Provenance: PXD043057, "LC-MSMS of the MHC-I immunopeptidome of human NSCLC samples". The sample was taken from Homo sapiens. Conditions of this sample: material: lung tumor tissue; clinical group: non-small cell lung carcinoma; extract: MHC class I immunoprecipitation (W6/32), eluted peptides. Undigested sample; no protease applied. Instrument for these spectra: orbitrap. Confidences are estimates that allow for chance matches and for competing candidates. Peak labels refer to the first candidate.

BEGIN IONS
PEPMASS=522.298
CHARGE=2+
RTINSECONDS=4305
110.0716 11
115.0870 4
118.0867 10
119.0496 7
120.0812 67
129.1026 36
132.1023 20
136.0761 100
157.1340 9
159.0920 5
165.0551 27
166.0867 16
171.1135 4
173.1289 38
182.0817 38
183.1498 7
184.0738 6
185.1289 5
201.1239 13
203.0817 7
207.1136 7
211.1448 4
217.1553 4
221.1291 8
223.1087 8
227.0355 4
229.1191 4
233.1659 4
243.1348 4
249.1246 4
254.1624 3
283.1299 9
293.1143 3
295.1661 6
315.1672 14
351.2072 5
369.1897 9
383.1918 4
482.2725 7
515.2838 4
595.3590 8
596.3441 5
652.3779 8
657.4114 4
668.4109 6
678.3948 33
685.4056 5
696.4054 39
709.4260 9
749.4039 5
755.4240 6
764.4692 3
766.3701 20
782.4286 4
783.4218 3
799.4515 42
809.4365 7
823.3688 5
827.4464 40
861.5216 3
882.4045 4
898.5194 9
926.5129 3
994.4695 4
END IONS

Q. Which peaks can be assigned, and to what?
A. 118.0867 -> y1; 217.1553 -> y2; 254.1624 -> b2; 369.1897 -> b3; 482.2725 -> b4; 595.3590 -> b5; 696.4054 -> b6; 827.4464 -> b7; 926.5129 -> b8; 678.3948 -> b6-H2O; 809.4365 -> b7-H2O; 668.4109 -> a6; 799.4515 -> a7; 898.5194 -> a8

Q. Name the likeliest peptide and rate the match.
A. RPDLLTMVV (99%)

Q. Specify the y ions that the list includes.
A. y1 and y2.

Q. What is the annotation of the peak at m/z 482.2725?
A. Assignment for m/z 482.2725: b4, i.e. the first 4 residues (RPDL), charge 1+.